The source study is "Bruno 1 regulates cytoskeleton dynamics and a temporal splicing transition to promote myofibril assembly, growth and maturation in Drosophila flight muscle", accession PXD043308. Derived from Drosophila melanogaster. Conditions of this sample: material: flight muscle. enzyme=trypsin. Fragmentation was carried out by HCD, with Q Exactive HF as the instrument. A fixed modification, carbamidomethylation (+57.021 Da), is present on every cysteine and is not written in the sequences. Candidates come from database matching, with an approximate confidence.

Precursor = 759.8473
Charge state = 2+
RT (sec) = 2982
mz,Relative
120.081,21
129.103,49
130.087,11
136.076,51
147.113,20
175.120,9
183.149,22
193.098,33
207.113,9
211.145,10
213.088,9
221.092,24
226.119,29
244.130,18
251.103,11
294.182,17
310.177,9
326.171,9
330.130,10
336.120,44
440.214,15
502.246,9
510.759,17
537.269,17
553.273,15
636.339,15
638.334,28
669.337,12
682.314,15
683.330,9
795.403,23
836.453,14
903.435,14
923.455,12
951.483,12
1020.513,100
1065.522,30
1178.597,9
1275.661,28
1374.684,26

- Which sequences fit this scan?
  GYDYPQLESYQR (confidence 99%)

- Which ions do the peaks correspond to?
  136.076 = imm Y | 175.120 = y1 | 193.098 = a2 | 221.092 = b2 | 226.119 = internal-PQ | 251.103 = internal-SY | 336.120 = b3 | 502.246 = y8-NH3²⁺ | 510.759 = y8²⁺ | 553.273 = y4 | 682.314 = y5 | 795.403 = y6 | 923.455 = y7 | 1020.513 = y8